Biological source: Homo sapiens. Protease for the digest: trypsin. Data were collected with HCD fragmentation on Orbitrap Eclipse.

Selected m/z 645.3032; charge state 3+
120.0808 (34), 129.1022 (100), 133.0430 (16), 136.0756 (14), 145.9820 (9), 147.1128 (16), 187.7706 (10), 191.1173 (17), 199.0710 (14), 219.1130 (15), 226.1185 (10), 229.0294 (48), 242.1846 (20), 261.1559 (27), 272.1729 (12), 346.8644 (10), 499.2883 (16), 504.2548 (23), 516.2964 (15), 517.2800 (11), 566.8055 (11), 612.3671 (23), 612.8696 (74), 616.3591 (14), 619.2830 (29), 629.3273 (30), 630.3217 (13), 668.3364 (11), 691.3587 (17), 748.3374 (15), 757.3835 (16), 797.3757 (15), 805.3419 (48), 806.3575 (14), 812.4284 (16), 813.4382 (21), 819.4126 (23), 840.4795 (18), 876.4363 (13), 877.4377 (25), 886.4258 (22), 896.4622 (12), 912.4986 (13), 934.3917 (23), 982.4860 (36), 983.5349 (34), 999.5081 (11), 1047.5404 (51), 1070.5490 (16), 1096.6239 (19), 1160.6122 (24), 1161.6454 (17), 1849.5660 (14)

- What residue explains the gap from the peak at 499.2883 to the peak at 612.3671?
  The gap is 113.0788, which matches leucine or isoleucine (L/I), residue mass 113.0841.

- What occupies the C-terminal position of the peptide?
  Lysine, written K.

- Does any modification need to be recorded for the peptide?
  Yes, as follows: carbamidomethylation on C8.

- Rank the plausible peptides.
  LKEQLLDC[Carbamidomethyl]EGEDGWNK (0.99)

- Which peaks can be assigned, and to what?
  129.1022 → y1-H2O
133.0430 → imm. C(cam)
147.1128 → y1
242.1846 → b2
261.1559 → y2
499.2883 → b4
504.2548 → y4
612.3671 → b5
619.2830 → y5
748.3374 → y6
805.3419 → y7
840.4795 → b7
934.3917 → y8
982.4860 → b8-H2O
Another precursor seems to contribute: FAALEQPEVER (2+, m/z 644.83): b2 219.1130, y5 629.3273, b7 757.3835, b8 886.4258, y8 999.5081, y9 1070.5490